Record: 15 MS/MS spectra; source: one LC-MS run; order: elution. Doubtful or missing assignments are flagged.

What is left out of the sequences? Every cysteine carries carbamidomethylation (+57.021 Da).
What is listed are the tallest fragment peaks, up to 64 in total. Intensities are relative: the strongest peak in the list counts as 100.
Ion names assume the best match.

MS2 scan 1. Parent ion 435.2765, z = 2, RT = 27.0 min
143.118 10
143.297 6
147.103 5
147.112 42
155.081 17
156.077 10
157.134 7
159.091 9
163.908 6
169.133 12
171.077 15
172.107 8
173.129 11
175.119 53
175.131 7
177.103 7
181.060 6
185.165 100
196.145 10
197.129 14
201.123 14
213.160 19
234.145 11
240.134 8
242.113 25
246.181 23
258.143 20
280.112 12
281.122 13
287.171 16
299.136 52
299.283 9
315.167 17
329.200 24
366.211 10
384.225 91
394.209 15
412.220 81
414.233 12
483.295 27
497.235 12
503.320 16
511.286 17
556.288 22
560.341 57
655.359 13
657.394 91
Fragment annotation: 147.112 -> y1, 185.165 -> a2, 213.160 -> b2, 240.134 -> int. SGL-H2O, 242.113 -> int. PGS, 246.181 -> y2, 258.143 -> int. SGL, 299.136 -> int. PGSG, 315.167 -> int. GSGL, 329.200 -> y7++, 412.220 -> int. PGSGL, 483.295 -> a6, 503.320 -> y5, 511.286 -> b6, 560.341 -> y6, 657.394 -> y7
Interpretation: IVPGSGLVK
Confidence: confident
Next best: none

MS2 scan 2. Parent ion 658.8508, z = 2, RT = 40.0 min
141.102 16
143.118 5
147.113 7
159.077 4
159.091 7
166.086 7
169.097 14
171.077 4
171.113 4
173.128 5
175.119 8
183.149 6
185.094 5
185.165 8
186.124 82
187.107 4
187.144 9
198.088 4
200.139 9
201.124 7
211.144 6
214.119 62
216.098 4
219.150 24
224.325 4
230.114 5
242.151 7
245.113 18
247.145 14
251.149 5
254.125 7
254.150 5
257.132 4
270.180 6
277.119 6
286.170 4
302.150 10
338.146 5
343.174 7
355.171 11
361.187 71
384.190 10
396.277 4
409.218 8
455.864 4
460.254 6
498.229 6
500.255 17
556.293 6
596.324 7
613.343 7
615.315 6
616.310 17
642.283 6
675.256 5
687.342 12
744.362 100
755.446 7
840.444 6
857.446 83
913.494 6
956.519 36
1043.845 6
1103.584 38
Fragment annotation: 143.118 -> int. IG-CO, 171.113 -> int. IG, 186.124 -> a2, 198.088 -> int. TN-H2O, 214.119 -> b2, 216.098 -> int. TN, 219.150 -> int. VF-CO, 230.114 -> int. GAT, 242.151 -> int. IGA, 245.113 -> y2, 247.145 -> int. VF, 270.180 -> int. VIG, 343.174 -> b3-H2O, 361.187 -> b3, 384.190 -> y3-NH3, 460.254 -> b4, 498.229 -> y4-NH3, 616.310 -> y5, 687.342 -> y6, 744.362 -> y7, 857.446 -> y8, 956.519 -> y9, 1103.584 -> y10
Interpretation: NVFVIGATNRPE
Confidence: confident
Next best: none

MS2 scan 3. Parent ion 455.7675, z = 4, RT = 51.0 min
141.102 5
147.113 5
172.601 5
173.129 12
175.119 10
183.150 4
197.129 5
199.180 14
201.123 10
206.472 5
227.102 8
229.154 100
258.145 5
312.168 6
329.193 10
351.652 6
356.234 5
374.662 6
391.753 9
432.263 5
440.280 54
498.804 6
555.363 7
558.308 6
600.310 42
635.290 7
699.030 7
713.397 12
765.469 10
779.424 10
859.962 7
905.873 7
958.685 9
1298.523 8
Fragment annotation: 175.119 -> y1, 312.168 -> y3-NH3, 329.193 -> y3, 356.234 -> y6++, 391.753 -> y7++, 440.280 -> y8++, 600.310 -> b5, 713.397 -> b6, 765.469 -> y7-NH3
Interpretation: TNRLDILDPALLRPGR
Confidence: probable
Next best: none

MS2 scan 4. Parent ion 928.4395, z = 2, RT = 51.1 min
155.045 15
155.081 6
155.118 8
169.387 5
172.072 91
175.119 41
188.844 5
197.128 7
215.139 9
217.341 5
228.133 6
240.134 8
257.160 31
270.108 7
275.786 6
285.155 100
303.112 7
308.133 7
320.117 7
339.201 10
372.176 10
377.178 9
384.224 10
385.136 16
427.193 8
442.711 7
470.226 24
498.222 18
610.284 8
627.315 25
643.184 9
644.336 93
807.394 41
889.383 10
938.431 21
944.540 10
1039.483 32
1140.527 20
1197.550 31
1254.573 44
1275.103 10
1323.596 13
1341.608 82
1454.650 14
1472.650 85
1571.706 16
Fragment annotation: 155.045 -> b2-NH3, 155.081 -> int. PG, 172.072 -> b2, 175.119 -> y1, 228.133 -> int. NI, 257.160 -> a3, 285.155 -> b3, 377.178 -> y3, 384.224 -> b4, 470.226 -> int. PGLSD, 627.315 -> y6-NH3, 644.336 -> y6, 807.394 -> y7, 938.431 -> y8, 1039.483 -> y9, 1140.527 -> y10, 1197.550 -> y11, 1254.573 -> y12, 1323.596 -> y13-H2O, 1341.608 -> y13, 1454.650 -> y14-H2O, 1472.650 -> y14, 1571.706 -> y15
Interpretation: GNIVMSGGTTMYPGLSDR
Confidence: confident
Next best: none

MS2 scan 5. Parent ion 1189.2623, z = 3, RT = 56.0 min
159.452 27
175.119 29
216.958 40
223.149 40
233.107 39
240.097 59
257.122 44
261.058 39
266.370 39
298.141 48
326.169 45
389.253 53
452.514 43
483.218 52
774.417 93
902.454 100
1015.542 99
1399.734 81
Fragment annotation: 175.119 -> y1, 298.141 -> int. PEA, 326.169 -> int. IDP, 389.253 -> y3, 483.218 -> int. PEAGGA, 774.417 -> y6, 902.454 -> y7, 1015.542 -> y8, 1399.734 -> y11
Interpretation: AAIDPEAGGAAASPDLLSSSQQQQQQLQQQELTR selected as M+1
Confidence: possible
Next best: none

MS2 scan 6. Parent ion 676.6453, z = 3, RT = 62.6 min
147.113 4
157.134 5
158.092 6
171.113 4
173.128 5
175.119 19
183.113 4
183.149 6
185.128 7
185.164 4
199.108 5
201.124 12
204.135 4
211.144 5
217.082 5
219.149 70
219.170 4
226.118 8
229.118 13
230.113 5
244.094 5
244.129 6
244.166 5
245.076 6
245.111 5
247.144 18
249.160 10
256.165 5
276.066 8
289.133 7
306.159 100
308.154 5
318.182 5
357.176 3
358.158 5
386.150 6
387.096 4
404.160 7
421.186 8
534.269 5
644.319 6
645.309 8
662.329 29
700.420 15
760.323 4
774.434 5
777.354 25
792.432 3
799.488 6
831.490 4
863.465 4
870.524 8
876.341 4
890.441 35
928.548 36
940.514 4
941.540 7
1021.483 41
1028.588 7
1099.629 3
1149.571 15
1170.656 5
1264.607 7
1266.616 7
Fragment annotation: 158.092 -> y1-NH3, 175.119 -> y1, 201.124 -> int. LD-CO, 217.082 -> int. DE-CO, 219.149 -> a2, 229.118 -> int. LD, 244.094 -> int. DQ, 244.129 -> int. DK, 245.076 -> int. DE, 247.144 -> b2, 276.066 -> int. CD, 289.133 -> y2-NH3, 306.159 -> y2, 357.176 -> int. LDQ, 358.158 -> int. LDE, 404.160 -> y3-NH3, 421.186 -> y3, 534.269 -> y4, 644.319 -> y5-H2O, 645.309 -> y5-NH3, 662.329 -> y5, 760.323 -> y6-NH3, 777.354 -> y6, 890.441 -> y7, 1021.483 -> y8, 1149.571 -> y9, 1264.607 -> y10
Interpretation: FVLDECDKMLDQIDMR
Confidence: confident
Next best: none

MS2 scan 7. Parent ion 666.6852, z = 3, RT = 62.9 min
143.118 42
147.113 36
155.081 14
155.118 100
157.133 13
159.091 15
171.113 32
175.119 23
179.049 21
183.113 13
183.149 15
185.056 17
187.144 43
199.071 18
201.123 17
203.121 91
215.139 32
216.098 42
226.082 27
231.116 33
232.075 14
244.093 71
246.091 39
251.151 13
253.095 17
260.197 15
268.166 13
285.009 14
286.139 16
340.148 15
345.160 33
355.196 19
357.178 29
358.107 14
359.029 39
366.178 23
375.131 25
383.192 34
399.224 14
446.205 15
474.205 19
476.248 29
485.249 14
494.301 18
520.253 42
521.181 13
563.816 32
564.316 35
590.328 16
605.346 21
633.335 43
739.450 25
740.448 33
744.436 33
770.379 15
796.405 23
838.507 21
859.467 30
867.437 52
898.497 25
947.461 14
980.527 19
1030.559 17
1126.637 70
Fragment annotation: 147.113 -> y1, 203.121 -> a2, 231.116 -> b2, 260.197 -> y2, 268.166 -> int. PGI, 286.139 -> int. GLD, 345.160 -> b3, 357.178 -> int. NEI, 366.178 -> int. IDH, 375.131 -> int. MNE, 383.192 -> int. GLDP, 399.224 -> int. IGLD, 446.205 -> a4, 474.205 -> b4, 485.249 -> int. HLYA, 494.301 -> y4, 520.253 -> int. PGIDH, 563.816 -> y10++, 564.316 -> y10++ M+1, 633.335 -> int. PGIDHL, 744.436 -> y6, 859.467 -> y7
Interpretation: VMNEIGLDPGIDHLYAIK
Confidence: confident
Next best: none

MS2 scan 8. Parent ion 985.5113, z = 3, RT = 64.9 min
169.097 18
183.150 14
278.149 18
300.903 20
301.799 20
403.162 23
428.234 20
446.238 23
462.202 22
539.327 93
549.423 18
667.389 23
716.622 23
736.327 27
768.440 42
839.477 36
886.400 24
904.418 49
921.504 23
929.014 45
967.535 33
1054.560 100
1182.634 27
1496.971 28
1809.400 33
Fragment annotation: 169.097 -> int. PA, 539.327 -> y5, 667.389 -> y7, 736.327 -> b7, 768.440 -> y8, 839.477 -> y9, 886.400 -> b9-H2O, 904.418 -> b9, 967.535 -> y10, 1054.560 -> y11, 1182.634 -> y12
Interpretation: FDGFTPAPAPPPPPPTALQSQATGAPGPIR selected as M+1
Confidence: probable
Next best: none

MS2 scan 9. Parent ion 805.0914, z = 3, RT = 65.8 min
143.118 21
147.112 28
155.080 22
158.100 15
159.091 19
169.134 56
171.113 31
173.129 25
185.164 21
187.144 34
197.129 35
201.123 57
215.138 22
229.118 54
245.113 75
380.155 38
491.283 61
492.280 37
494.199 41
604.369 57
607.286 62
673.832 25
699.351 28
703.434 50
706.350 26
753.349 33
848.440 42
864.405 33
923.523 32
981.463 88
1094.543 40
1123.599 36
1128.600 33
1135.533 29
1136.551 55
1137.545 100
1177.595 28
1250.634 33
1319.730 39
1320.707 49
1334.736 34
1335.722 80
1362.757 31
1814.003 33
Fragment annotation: 147.112 -> y1, 201.123 -> a2, 229.118 -> b2, 491.283 -> y5, 604.369 -> y6, 703.434 -> y7, 923.523 -> y9, 981.463 -> b10, 1094.543 -> b11, 1123.599 -> y11, 1319.730 -> y13
Interpretation: IDSGDGVTHVIPVAEGYVIGSSIK
Confidence: probable
Next best: none

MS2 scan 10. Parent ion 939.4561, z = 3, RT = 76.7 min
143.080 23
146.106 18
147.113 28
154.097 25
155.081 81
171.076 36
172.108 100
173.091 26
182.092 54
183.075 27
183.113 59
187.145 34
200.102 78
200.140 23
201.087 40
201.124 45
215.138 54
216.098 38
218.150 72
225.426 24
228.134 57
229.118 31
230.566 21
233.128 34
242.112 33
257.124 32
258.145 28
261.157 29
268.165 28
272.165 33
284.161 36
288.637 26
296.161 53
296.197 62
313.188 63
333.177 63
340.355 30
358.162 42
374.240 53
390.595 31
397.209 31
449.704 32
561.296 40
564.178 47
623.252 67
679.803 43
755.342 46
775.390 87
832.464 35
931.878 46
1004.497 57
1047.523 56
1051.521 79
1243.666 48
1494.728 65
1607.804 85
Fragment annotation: 147.113 -> y1, 172.108 -> a2, 182.092 -> b2-H2O, 183.075 -> b2-NH3, 200.102 -> b2, 200.140 -> y2-H2O, 201.124 -> y2-NH3, 216.098 -> int. SAG, 218.150 -> y2, 296.161 -> b3-NH3, 313.188 -> b3, 333.177 -> y3, 358.162 -> int. LED, 397.209 -> b4-NH3, 775.390 -> y7, 1051.521 -> y9, 1494.728 -> y13, 1607.804 -> y14
Interpretation: QAITSAGSGCMAALDAEKYLAELEDAK selected as M+3
Confidence: probable
Next best: none

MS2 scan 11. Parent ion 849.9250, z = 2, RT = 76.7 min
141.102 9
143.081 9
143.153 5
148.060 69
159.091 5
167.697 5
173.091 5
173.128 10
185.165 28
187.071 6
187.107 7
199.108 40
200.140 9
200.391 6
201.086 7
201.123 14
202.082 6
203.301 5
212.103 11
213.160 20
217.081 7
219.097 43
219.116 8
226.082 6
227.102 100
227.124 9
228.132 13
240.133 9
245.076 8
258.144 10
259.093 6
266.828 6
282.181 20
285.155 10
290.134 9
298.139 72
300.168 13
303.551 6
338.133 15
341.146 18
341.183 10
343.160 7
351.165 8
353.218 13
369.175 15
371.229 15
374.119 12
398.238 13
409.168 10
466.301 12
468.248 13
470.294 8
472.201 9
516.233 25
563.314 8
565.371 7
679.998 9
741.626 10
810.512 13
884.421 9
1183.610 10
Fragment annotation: 148.060 -> y1, 185.165 -> a2, 201.086 -> y2-H2O, 213.160 -> b2, 219.097 -> y2, 240.133 -> int. SLG-H2O, 258.144 -> int. SLG, 282.181 -> b3-H2O, 285.155 -> int. GLN, 290.134 -> y3, 298.139 -> int. PEA, 343.160 -> int. NLD, 369.175 -> int. PEAA, 371.229 -> int. SLGL, 374.119 -> int. DEE, 398.238 -> int. LGLN, 470.294 -> b5, 472.201 -> int. NLDE, 516.233 -> y5, 565.371 -> b6-H2O, 810.512 -> b8, 1183.610 -> b11
Interpretation: LVSLGLNLDEEPEAAE
Confidence: probable
Next best: none

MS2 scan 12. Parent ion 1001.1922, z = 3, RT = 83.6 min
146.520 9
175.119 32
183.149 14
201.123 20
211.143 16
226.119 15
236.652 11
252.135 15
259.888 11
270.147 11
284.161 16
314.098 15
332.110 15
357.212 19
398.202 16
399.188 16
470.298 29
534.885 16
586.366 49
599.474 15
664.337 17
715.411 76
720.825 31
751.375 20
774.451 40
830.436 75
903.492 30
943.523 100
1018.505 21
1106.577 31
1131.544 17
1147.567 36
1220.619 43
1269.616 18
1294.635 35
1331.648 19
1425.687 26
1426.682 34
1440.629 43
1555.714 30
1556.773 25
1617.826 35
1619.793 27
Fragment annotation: 175.119 -> y1, 183.149 -> int. IP-CO, 201.123 -> a2, 211.143 -> int. IP, 252.135 -> int. PAT-H2O, 270.147 -> int. PAT, 357.212 -> b3, 398.202 -> int. PATQ, 470.298 -> b4, 586.366 -> y5, 715.411 -> y6, 830.436 -> y7, 943.523 -> y8, 1106.577 -> y9, 1220.619 -> y10, 1331.648 -> y11-NH3, 1617.826 -> y14
Interpretation: LDKIPLGFTFSYPATQNYIDEGILQR selected as M+2
Confidence: probable
Next best: none

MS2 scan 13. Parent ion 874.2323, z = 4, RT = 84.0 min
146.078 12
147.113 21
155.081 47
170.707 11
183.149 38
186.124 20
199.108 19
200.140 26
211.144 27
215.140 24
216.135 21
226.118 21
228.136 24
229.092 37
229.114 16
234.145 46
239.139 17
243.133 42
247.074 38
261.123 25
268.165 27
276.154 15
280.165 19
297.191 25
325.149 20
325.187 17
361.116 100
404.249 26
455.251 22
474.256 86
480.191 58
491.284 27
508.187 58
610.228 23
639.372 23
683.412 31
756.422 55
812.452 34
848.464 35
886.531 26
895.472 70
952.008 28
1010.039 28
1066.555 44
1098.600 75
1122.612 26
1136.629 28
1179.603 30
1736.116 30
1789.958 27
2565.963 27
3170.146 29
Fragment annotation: 147.113 -> y1, 216.135 -> y2-H2O, 234.145 -> y2, 268.165 -> int. LGP, 325.187 -> int. LGPG, 404.249 -> y4, 474.256 -> y5-NH3, 491.284 -> y5, 639.372 -> int. PLSVEL, 683.412 -> b7, 756.422 -> y14++, 812.452 -> b8, 895.472 -> y16++, 952.008 -> y17++, 1122.612 -> y20++, 1136.629 -> b12, 1789.958 -> y16
Interpretation: TGKPLSVELGPGLLNNIYDGIQRPLENISGISK selected as M+1
Confidence: likely
Next best: TGKPLSVELGPGLLNN(+0.98)IYDGIQRPLENISGISK (unlikely); TGKPLSVELGPGLLN(+0.98)NIYDGIQRPLENISGISK (unlikely)
A deamidated peptide is hard to tell from a heavier isotope of the unmodified one.

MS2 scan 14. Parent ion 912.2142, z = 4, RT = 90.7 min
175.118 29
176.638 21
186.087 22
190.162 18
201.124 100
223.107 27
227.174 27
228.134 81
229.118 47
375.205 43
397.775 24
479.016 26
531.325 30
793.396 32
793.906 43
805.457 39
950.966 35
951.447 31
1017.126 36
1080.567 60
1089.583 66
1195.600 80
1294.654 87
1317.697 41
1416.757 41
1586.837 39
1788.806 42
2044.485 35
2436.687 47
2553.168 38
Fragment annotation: 175.118 -> y1, 201.124 -> a2, 229.118 -> b2, 531.325 -> y5, 793.396 -> y15++, 950.966 -> y18++, 1080.567 -> y10, 1195.600 -> y11, 1294.654 -> y12
Interpretation: DIAGQQTEGKDFLINLIDSPGHVDFSSEVTAALR selected as M+2
Confidence: possible
Next best: none

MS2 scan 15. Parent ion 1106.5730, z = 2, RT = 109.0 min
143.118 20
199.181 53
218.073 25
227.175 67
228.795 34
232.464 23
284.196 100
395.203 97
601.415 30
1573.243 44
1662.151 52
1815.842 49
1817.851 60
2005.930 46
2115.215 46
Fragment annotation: 199.181 -> a2, 227.175 -> b2, 284.196 -> b3, 395.203 -> y3, 1815.842 -> y16
Interpretation: LLGIPTPAFSTALSWFDGYR
Confidence: possible
Next best: none

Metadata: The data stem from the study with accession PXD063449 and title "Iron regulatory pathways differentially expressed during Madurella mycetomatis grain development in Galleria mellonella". The material is from Madurella mycetomatis. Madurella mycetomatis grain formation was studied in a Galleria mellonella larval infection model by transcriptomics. Sample details: strain: MM55; material: mycelia; treatment: iron limitation; time: 7 days; medium: iron-deplete yeast nitrogen base with glucose and glutamine, pH 6.5; extract: SDS lysate, FASP tryptic digest. The enzyme used for digestion was trypsin. Instrument = Q Exactive; fragmentation = HCD.